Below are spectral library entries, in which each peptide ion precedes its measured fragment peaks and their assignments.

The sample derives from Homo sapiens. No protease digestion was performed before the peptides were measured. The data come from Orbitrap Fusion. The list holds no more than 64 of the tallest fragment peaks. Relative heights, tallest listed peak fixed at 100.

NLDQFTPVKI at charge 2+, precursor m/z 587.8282
x = 84.0804 rel = 3 id = imm. K-NH3
x = 86.0962 rel = 8 id = imm. L/I
x = 88.0389 rel = 3 id = imm. D
x = 120.0805 rel = 2 id = imm. F
x = 129.1022 rel = 8
x = 132.1015 rel = 2 id = y1+
x = 136.0753 rel = 1
x = 141.1021 rel = 1
x = 143.1178 rel = 1
x = 155.1174 rel = 2
x = 169.1333 rel = 2 id = PV-CO internal
x = 173.4801 rel = 4
x = 183.1126 rel = 4
x = 197.1286 rel = 2 id = PV internal
x = 200.1391 rel = 14 id = a2+
x = 211.1075 rel = 1 id = b2-NH3+
x = 213.0872 rel = 1
x = 228.1343 rel = 7 id = b2+
x = 244.0932 rel = 3 id = DQ internal
x = 260.1970 rel = 8 id = y2+
x = 325.2237 rel = 4 id = PVK internal
x = 343.1606 rel = 2 id = b3+
x = 358.3209 rel = 1
x = 359.2654 rel = 1 id = y3+
x = 448.1546 rel = 1
x = 456.3188 rel = 12 id = y4+
x = 458.2365 rel = 1
x = 469.0439 rel = 1
x = 471.2174 rel = 1 id = b4+
x = 492.2092 rel = 1 id = DQFT internal
x = 514.2266 rel = 1
x = 522.2804 rel = 2 id = b9++
x = 557.3688 rel = 4 id = y5+
x = 565.7421 rel = 1
x = 580.2404 rel = 1
x = 618.2906 rel = 2 id = b5+
x = 702.3099 rel = 1 id = b6-NH3+
x = 704.4351 rel = 2 id = y6+
x = 719.3390 rel = 6 id = b6+
x = 743.8521 rel = 1
x = 793.4060 rel = 1
x = 815.4684 rel = 2 id = y7-NH3+
x = 832.4945 rel = 3 id = y7+
x = 915.4620 rel = 8 id = b8+
x = 947.5219 rel = 29 id = y8+
x = 1070.5920 rel = 9
x = 1156.6370 rel = 5
x = 1174.6505 rel = 100 id = prec+
P(correct): 99%